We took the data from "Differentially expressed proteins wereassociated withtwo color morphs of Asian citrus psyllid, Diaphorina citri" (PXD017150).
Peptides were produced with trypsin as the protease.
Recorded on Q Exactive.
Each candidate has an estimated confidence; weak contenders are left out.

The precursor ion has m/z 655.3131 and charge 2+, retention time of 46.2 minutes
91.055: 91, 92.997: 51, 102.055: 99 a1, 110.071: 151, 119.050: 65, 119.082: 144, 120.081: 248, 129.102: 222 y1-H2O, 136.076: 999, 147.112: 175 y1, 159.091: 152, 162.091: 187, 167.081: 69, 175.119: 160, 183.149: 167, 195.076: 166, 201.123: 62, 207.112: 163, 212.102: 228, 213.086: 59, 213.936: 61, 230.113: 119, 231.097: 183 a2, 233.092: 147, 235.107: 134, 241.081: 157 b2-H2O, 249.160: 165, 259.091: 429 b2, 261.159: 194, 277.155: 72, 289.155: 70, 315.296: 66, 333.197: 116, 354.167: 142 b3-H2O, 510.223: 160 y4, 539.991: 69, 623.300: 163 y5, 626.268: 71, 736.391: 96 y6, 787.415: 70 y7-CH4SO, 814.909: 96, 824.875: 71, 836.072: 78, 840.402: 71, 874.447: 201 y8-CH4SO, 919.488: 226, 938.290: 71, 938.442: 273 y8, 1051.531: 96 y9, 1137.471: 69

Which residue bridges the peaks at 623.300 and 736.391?
gap=113.091; residue=leucine or isoleucine (L/I); residue mass=113.084

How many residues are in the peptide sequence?
11 residues long.

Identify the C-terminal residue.
Lysine, K.

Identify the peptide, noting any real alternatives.
EEISDLLSM[+15.9949]EK
Conf.: 99%

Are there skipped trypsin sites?
No site was missed.

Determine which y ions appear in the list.
y1, y4, y5, y6, y8 and y9.

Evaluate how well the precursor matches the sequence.
With a calculated m/z of 655.3132, the error comes to -0.2 ppm.

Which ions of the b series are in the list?
b2.